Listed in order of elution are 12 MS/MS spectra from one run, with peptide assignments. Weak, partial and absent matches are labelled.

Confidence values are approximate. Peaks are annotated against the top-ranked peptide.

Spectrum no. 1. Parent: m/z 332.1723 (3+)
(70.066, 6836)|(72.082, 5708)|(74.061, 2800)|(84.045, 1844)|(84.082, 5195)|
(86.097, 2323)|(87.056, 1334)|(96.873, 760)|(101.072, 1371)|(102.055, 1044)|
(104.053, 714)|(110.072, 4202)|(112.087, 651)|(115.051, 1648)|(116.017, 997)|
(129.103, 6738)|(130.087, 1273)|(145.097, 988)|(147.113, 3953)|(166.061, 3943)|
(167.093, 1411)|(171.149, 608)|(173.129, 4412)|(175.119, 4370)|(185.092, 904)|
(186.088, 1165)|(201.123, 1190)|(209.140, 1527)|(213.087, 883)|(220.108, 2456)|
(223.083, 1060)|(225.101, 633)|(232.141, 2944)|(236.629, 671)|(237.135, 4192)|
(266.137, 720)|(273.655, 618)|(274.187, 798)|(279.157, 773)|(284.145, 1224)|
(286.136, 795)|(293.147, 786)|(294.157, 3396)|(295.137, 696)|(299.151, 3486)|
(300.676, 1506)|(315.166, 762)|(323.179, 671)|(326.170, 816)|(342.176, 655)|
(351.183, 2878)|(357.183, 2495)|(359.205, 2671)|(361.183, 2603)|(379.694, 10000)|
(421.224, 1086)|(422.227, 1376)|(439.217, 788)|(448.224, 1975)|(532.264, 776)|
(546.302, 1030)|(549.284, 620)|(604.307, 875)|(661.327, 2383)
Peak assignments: none made
Match: no reliable match
Neutral mass: 993.495 Da

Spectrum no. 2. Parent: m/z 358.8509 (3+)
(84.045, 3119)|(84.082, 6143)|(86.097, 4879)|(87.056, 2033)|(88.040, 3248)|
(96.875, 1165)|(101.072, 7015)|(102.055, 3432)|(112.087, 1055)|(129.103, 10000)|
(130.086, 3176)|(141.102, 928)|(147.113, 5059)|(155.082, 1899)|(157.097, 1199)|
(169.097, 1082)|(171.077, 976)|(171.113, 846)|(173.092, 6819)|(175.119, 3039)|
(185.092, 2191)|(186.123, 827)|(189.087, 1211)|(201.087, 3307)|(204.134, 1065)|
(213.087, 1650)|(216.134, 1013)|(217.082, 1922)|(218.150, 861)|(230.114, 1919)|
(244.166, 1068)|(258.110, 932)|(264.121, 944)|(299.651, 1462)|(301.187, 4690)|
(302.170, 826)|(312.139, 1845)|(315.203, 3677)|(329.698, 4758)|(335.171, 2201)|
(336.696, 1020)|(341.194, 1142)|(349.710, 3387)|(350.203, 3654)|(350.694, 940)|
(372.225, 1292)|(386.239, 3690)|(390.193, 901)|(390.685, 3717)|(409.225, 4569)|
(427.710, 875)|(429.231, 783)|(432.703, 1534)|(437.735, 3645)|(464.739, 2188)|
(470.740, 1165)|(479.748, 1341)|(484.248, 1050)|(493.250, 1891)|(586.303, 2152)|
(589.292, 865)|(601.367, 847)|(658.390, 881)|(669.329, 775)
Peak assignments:
y1	147.113
y2	218.150
y3	315.203
y4	386.239
y6	658.390
y6^2	329.698
y8^2	437.735
y9^3	335.171
b2	201.087
y1-18	129.103
y1-17	130.086
y9-18^2	493.250
a2	173.092
imm E-18	84.045
imm K-17	84.082
imm D	88.040
imm E	102.055
Match: AETDSK(cam)APAK [20%]; (cam)-AETDSKAPAK [10%]
Neutral mass: 1073.531 Da

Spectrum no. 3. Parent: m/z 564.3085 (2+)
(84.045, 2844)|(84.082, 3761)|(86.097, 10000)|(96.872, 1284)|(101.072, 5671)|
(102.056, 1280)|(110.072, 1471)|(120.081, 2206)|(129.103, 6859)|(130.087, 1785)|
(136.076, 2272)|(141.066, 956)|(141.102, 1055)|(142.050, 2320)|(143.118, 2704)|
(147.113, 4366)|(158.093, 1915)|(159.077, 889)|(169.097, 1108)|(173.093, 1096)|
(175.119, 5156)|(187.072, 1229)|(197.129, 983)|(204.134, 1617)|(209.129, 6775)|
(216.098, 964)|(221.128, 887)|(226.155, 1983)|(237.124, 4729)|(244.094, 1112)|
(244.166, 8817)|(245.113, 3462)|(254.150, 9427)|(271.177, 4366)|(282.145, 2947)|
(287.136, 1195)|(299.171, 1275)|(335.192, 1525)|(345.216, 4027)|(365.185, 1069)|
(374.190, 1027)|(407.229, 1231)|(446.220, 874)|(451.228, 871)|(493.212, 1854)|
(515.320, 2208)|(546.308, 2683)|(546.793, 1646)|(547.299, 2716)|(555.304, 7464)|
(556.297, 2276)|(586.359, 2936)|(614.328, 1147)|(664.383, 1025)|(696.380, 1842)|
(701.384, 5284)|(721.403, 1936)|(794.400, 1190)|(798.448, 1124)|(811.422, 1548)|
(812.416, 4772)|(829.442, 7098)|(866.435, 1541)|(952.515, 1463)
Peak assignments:
y1	147.113
y2	244.166
y3	345.216
y5	515.320
y6	586.359
y7	701.384
y8	829.442
b2	299.171
y1-18	129.103
y1-17	130.087
y2-18	226.155
y8-17	812.416
b2-17	282.145
b8-18	866.435
a1	158.093
a2	271.177
p-18^2	555.304
int. DA-28	159.077
int. DA	187.072
int. QD-28	216.098
int. QD	244.094
imm Q-17	84.045
imm K-17	84.082
imm L/I	86.097
imm Q	101.072
Match: (cam)-QIQDAGITPK [60%]
Neutral mass: 1126.602 Da

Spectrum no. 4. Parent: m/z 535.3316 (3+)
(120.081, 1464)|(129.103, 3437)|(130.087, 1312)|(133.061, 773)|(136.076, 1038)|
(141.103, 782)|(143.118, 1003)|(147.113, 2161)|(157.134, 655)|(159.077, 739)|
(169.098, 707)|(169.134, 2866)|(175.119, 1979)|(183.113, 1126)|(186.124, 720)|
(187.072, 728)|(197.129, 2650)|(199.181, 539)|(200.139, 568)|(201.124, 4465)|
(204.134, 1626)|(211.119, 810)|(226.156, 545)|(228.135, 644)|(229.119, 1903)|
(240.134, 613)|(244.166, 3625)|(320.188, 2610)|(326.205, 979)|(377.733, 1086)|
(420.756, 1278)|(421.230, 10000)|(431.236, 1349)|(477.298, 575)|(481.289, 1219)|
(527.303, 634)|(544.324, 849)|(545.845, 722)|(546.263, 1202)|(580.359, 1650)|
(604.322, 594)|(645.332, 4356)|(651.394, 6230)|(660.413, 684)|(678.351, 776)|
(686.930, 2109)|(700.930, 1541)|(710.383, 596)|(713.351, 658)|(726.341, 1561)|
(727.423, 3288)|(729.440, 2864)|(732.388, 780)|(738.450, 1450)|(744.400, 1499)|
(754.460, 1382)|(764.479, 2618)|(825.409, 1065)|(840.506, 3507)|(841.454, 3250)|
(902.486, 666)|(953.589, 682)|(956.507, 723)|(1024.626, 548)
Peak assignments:
y1	147.113
y2	204.134
y7	727.423
y8	840.506
y8^2	420.756
y9	953.589
y9^2	477.298
y10	1024.626
y13^2	660.413
b4	481.289
b5	580.359
b6	651.394
b6^2	326.205
b7	764.479
b10^2	545.845
b13^2	700.930
b14^2	729.440
y1-18	129.103
y1-17	130.087
y2-18	186.124
Match: (cam)-ARPVVAIIGRPNVGK [55%]
Neutral mass: 1602.973 Da

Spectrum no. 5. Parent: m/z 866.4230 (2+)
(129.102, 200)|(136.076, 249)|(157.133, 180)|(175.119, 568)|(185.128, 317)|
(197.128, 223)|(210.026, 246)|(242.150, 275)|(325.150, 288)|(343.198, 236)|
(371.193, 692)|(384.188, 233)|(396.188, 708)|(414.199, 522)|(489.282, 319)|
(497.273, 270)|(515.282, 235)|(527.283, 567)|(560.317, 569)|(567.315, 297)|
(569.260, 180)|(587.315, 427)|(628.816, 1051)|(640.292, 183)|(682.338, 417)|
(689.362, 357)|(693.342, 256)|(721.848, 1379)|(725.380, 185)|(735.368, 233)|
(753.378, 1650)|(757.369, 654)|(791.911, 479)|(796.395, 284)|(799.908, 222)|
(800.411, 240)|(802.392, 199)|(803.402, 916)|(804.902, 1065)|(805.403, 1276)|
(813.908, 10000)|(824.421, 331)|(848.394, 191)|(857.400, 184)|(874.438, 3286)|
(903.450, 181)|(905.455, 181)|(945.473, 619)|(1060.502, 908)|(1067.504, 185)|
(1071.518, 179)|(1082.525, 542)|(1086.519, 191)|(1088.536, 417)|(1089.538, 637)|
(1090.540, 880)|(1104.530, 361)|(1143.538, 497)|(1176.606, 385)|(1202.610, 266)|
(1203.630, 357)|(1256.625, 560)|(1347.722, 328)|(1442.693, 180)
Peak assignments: none made
Match: no reliable match
Neutral mass: 1730.831 Da

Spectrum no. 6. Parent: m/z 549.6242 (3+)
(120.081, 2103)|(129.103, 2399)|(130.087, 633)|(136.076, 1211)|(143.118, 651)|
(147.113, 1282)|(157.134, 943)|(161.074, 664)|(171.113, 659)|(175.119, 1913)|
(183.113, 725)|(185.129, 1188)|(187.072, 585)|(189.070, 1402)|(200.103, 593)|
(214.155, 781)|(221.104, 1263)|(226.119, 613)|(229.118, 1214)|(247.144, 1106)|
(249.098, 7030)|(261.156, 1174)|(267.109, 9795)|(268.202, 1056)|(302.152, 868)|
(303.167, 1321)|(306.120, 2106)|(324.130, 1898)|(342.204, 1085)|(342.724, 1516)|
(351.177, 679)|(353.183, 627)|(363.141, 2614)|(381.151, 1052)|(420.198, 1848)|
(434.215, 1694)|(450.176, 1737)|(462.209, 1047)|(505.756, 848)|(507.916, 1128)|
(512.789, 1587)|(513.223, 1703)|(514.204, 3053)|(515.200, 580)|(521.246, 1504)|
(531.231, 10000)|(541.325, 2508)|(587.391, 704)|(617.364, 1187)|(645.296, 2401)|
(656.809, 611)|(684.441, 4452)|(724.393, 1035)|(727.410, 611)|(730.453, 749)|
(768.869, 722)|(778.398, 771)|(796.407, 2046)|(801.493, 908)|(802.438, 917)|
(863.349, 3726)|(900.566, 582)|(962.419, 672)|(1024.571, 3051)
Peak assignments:
y1	175.119
y5	587.391
y6	684.441
y6^2	342.724
b9	863.349
b10	962.419
Match: RDSASGSSDVPTVLVR isolated at M+1 [80%]
Neutral mass: 1645.851 Da (M+1 peak)

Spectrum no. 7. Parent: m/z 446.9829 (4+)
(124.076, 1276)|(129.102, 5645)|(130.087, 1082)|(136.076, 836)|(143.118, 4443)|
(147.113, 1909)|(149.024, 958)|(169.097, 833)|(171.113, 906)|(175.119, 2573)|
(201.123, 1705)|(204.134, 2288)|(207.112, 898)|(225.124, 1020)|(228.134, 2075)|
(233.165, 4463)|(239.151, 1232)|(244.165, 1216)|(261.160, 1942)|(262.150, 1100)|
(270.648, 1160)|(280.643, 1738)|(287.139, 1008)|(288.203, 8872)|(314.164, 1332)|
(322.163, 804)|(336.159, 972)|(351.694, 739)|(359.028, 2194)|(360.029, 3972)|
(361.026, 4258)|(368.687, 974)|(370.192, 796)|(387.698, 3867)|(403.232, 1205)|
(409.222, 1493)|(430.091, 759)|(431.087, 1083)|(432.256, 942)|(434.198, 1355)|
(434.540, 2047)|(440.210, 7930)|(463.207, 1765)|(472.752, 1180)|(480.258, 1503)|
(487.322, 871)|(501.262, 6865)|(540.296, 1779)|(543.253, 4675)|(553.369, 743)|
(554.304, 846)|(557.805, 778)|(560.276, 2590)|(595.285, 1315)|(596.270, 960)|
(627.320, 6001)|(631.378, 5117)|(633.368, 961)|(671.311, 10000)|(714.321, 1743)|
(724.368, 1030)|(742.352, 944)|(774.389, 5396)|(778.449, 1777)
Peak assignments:
y1	175.119
y2	288.203
y3	403.232
y4^2	270.648
y5	627.320
y5^2	314.164
y6	774.389
y6^2	387.698
y8^2	472.752
y9^2	501.262
y10^2	557.805
b4	543.253
b5	671.311
b5^2	336.159
a1	129.102
int. LG-28	143.118
int. LG	171.113
int. LGG	228.134
int. IF-28	233.165
int. IF	261.160
Match: (cam)-VRDDQLGGIFSHDIR [50%]; VRDD(cam)QLGGIFSHDIR [10%]; VRD(cam)DQLGGIFSHDIR [10%]
Neutral mass: 1783.902 Da

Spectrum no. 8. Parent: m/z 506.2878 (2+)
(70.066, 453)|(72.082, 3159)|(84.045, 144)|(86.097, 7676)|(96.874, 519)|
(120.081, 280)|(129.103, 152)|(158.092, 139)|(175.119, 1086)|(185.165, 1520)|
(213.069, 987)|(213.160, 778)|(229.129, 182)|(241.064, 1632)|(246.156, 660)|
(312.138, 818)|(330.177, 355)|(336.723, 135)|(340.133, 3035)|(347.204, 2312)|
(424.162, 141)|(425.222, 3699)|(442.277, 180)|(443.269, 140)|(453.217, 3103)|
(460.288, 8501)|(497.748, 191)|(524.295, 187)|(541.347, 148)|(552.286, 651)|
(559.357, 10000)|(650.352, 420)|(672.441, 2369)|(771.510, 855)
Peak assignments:
y1	175.119
y2	246.156
y3	347.204
y4	460.288
y5	559.357
y6	672.441
y6^2	336.723
y7	771.510
b2	241.064
b3	340.133
b4	453.217
b5	552.286
y1-17	158.092
y2-17	229.129
y3-17	330.177
y4-18	442.277
y5-18	541.347
a2	213.069
a3	312.138
a4	425.222
int. VI-28	185.165
int. VI	213.160
imm P	70.066
imm V	72.082
imm L/I	86.097
Match: C(pyrocam)PVIVLTAR [75%]
Neutral mass: 1010.561 Da

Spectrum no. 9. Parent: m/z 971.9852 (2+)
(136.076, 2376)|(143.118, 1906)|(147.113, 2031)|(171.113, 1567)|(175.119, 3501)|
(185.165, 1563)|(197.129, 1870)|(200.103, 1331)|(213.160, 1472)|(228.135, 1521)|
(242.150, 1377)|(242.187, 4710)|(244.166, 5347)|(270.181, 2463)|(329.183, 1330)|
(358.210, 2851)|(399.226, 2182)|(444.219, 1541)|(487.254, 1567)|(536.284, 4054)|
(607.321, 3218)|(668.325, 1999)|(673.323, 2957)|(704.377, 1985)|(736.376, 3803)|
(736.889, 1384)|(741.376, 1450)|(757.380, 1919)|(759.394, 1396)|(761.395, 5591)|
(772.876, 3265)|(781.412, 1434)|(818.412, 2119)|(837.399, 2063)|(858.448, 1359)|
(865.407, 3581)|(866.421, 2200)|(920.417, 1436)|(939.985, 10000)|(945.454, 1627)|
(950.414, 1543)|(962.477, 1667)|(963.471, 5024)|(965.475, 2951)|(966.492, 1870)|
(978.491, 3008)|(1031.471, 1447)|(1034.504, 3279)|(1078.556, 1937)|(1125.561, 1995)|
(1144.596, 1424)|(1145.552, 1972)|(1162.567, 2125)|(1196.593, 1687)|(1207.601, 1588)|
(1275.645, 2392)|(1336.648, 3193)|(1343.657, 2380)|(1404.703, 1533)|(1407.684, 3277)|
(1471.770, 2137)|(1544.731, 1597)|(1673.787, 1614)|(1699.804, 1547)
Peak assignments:
y1	147.113
y2	244.166
y3	358.210
y4	487.254
y7	818.412
y8	965.475
y9	1078.556
y10	1207.601
y11	1336.648
y12	1407.684
y13	1544.731
y13^2	772.876
y14	1673.787
y14^2	837.399
b2	270.181
b3	399.226
b4	536.284
b5	607.321
b7	865.407
b8	978.491
b9	1125.561
b10	1196.593
b14	1699.804
a2	242.187
p-64^2	939.985
p-17^2	963.471
Match: (cam)-VLEHAEEIFAM(ox)IENPK [70%]
Neutral mass: 1941.956 Da

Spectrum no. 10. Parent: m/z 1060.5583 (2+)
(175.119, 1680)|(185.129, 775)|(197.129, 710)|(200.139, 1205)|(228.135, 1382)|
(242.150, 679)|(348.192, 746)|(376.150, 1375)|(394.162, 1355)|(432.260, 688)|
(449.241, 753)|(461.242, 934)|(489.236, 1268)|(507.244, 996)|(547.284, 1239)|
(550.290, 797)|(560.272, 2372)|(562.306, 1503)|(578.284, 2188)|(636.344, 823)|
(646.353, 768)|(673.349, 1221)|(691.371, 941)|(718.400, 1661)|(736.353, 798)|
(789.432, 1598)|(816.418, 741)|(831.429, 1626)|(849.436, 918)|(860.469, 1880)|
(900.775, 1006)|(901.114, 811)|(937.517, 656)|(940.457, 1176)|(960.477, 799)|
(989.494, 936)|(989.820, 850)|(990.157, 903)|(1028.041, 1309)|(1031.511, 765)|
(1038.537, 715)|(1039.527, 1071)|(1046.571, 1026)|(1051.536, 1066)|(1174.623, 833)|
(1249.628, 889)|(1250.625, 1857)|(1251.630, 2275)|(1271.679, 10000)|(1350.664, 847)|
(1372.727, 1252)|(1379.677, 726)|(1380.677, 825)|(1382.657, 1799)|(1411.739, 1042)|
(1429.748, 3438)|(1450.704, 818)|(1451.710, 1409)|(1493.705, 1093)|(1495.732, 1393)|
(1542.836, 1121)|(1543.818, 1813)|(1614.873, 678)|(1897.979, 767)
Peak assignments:
y4	562.306
y6	718.400
y7	789.432
y8	860.469
y10	1046.571
y12	1174.623
y13	1271.679
y13^2	636.344
y14	1372.727
y15	1429.748
y16	1542.836
b3	394.162
b4	507.244
b5	578.284
b6	691.371
b8	849.436
y15-18	1411.739
b3-18	376.150
b4-18	489.236
b5-18	560.272
b6-18	673.349
b8-18	831.429
a5	550.290
int. LA	185.129
int. NL-28	200.139
int. NL	228.135
int. ALG	242.150
int. YLA	348.192
int. TYLA	449.241
Match: ETYLALGTPGASVAAGVNLM(cam)K [70%]
Neutral mass: 2119.102 Da

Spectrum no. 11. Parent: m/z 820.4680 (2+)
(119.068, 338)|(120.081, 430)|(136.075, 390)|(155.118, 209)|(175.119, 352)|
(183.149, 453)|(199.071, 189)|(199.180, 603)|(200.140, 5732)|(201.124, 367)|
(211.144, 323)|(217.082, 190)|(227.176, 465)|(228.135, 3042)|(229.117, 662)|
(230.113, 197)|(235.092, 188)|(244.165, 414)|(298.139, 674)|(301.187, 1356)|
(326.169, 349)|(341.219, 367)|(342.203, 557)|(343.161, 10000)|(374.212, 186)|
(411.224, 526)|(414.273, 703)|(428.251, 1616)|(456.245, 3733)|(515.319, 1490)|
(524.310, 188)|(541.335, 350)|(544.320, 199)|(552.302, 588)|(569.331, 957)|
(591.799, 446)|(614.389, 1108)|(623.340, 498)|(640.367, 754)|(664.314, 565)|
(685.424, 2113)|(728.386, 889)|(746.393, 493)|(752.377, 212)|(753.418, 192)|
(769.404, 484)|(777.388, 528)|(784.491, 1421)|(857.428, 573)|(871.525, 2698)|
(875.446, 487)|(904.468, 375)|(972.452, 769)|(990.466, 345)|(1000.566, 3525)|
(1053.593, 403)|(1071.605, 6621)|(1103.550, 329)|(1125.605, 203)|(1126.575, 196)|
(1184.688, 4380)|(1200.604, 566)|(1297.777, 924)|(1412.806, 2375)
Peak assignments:
y2	244.165
y3	301.187
y4	414.273
y5	515.319
y6	614.389
y7	685.424
y8	784.491
y9	871.525
y10	1000.566
y11	1071.605
y12	1184.688
y13	1297.777
y14	1412.806
b2	228.135
b3	343.161
b4	456.245
b5	569.331
b6	640.367
b7	769.404
b11	1125.605
y11-18	1053.593
a2	200.140
a4	428.251
a5	541.335
int. ES-18	199.071
int. IL-28	199.180
int. VT	201.124
int. ES	217.082
int. IL	227.176
int. ID	229.117
int. IDI	342.203
Match: (cam)-GIDILAESVAVTLGPK [60%]
Neutral mass: 1638.921 Da

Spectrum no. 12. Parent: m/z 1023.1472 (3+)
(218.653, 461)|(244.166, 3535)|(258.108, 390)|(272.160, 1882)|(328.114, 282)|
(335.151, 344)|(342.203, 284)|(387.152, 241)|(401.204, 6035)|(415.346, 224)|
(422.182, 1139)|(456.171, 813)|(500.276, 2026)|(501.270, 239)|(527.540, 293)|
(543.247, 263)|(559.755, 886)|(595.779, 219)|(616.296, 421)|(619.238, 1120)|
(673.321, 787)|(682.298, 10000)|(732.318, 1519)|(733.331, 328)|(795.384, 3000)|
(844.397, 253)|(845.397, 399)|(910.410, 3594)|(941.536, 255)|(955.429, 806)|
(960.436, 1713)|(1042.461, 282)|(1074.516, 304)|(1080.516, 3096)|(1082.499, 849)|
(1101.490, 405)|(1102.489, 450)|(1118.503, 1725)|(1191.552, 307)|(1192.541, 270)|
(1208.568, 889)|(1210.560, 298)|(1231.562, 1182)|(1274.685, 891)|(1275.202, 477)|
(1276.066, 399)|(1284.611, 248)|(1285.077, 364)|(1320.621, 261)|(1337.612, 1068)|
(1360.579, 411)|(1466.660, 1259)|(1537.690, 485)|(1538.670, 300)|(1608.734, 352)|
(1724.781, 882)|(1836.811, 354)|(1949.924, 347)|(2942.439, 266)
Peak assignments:
y2	335.151
y3	422.182
y5	682.298
y6	795.384
y7	910.410
y9	1080.516
y10	1208.568
y11	1337.612
y12	1466.660
y13	1537.690
y14	1608.734
y17	1949.924
b2	272.160
b3	401.204
b4	500.276
b8	955.429
b9	1118.503
y10-17	1191.552
y10-18^2	595.779
y22-17^2	1276.066
a2	244.166
int. EQ	258.108
int. PDD	328.114
int. IEV	342.203
int. EEQ	387.152
int. PDDQ	456.171
int. PDDQY	619.238
int. PDDQYI	732.318
Match: (cam)-TIEVPDDQYILDAAEEQGIDLPYSC(cam)R [70%]
Neutral mass: 3066.420 Da

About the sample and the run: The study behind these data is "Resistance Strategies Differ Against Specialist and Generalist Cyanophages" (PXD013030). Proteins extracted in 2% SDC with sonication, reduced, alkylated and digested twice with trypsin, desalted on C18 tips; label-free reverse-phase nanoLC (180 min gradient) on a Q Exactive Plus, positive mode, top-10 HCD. Cleavage enzyme: trypsin. Fragment ions were generated by HCD.